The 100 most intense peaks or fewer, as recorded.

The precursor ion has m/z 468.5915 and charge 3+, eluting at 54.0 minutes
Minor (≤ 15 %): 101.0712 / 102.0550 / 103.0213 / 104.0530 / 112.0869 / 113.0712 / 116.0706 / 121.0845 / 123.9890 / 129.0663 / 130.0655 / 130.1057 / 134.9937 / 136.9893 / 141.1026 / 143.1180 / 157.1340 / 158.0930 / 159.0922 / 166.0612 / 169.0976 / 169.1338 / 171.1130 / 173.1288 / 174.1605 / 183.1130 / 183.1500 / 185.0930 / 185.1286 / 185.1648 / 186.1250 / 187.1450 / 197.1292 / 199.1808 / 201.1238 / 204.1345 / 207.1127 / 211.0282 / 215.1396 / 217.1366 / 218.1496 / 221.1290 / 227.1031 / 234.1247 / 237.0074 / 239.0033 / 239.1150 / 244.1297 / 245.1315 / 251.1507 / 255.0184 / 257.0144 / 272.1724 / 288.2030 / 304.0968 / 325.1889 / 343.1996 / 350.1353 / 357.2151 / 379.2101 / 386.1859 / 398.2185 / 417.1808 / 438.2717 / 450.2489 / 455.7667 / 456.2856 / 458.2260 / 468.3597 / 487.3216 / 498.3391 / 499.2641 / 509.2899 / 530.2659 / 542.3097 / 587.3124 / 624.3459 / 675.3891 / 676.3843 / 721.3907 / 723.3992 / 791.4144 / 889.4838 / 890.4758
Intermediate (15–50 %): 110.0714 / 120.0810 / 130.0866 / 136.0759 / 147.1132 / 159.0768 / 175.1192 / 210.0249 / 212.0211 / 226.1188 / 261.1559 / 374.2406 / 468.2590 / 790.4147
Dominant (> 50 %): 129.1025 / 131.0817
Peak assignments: y1 at 147.1132, y2 at 204.1345, y3 at 261.1559, y3^2 at 131.0817, y4 at 374.2406, y5 at 487.3216, y7 at 675.3891, y8 at 790.4147, y9 at 889.4838, y10^2 at 509.2899, b2 at 159.0768, y1-H2O at 129.1025, y1-NH3 at 130.0866, y2-H2O at 186.1250, y3-NH3 at 244.1297, y4-NH3 at 357.2151, N[Deamidated]GM internal at 304.0968, DKV internal at 343.1996, N[Deamidated]GML internal at 417.1808, IDKV internal at 456.2856, DKVN[Deamidated] internal at 458.2260, imm M at 104.0530, y1-H2O isotope at 130.1057, y3-NH3 isotope at 245.1315, y8 isotope at 791.4144
Likeliest peptide: SAIDKVN[Deamidated]GMLIGGK (high)
PTMs: deamidation on N7
Theoretical neutral mass: 1402.7490 Da
Precursor error: +2.6 ppm
Bond coverage: 10 of 13
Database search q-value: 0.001
Source protein: Polyadenylate-binding protein (BN1205_065695, A0A125YFB9)
Position in protein: 226-239
Protein's organism: Toxoplasma gondii
Precursor neutral mass: 1402.753 Da
Order not shown by the fragments: S1-A2, I3-D4, G8-M9

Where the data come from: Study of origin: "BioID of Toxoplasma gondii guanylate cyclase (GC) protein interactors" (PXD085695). The sample was obtained from Toxoplasma gondii RH. Conditions of this sample: strain: RH; material: tachyzoites (purified from human foreskin fibroblasts); treatment: biotin 160 µM; time: 18 h; medium: D10 medium on human foreskin fibroblasts; extract: streptavidin pull-down of biotinylated proteins, on-bead trypsin digest. Digested with trypsin. What were the spectra measured on? Q Exactive.